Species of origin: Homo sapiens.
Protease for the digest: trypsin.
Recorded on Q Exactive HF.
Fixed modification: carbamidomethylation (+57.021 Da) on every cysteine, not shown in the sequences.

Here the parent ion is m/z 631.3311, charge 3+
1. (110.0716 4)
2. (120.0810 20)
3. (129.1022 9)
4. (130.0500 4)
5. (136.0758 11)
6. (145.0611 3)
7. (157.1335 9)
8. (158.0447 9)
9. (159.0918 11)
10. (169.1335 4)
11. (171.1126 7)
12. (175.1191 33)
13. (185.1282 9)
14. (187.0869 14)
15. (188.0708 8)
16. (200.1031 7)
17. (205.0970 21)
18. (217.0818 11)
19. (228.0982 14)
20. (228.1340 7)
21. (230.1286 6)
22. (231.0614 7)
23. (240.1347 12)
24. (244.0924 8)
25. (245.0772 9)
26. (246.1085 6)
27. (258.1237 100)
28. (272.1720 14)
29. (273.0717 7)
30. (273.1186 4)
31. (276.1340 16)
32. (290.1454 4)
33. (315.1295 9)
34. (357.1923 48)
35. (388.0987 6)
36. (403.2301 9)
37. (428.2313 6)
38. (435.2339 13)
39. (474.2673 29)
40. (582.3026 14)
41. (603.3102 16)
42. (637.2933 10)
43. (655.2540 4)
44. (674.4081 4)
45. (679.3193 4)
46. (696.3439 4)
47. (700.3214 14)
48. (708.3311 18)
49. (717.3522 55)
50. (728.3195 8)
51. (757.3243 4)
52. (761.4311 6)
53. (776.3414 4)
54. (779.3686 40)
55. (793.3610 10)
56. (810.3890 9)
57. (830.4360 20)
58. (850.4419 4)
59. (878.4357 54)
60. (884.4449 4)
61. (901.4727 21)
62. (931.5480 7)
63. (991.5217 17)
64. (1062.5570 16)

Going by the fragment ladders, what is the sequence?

Given a precursor m/z of 631.3311 and a charge of 3+, the neutral mass equals 1890.971 Da.

y series, C-terminal residue first, counted from water plus a proton (19.018):
y1 175.1191: +156.1013 = R
y2 290.1454: +115.0263 = D
y3 403.2301: +113.0847 = L/I
y4 474.2673: +71.0372 = A
y5 603.3102: +129.0429 = E
y6 717.3522: +114.0420 = N
y7 830.4360: +113.0838 = L/I
y8 901.4727: +71.0367 = A
Remaining mass between the last y ion and MH+: 990.51 = a gap, not read here

b series, N-terminal residue first, counted from a proton (1.007):
b2 245.0772: +244.0699 = a gap (could be D + E, or M(+15.99) + P, in either order)
b? 637.2933: +392.2161 = a gap, not read here
b? 708.3311: +71.0378 = A
b? 779.3686: +71.0375 = A
b? 878.4357: +99.0671 = V
b? 991.5217: +113.0860 = L/I
b? 1062.5570: +71.0353 = A

These steps get as far as {244.0699}{392.2161}AAVLALNEALDR, leaving the gaps open. Read L as L or I.

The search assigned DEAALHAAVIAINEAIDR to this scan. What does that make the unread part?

The gap of 244.0699 is DE, calculated 244.070.
The gap of 392.2161 is AALH, calculated 392.217.
Total: 1890.980 Da calculated, 1890.971 Da from the precursor.

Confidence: confident
Ion assignments:
mz,ion
110.07,Imm-H
157.13,internal-AL-CO
171.11,internal-AV
175.12,y1
185.13,internal-AL
217.08,a2
228.13,internal-IN
244.09,internal-NE
245.08,b2
273.12,y2-NH3
290.15,y2
315.13,internal-NEA
403.23,y3
474.27,y4
603.31,y5
637.29,b6
700.32,y6-NH3
708.33,b7
717.35,y6
779.37,b8
830.44,y7
850.44,b17-H2O 2+
878.44,b9
884.44,y8-NH3
901.47,y8
991.52,b10
1062.56,b11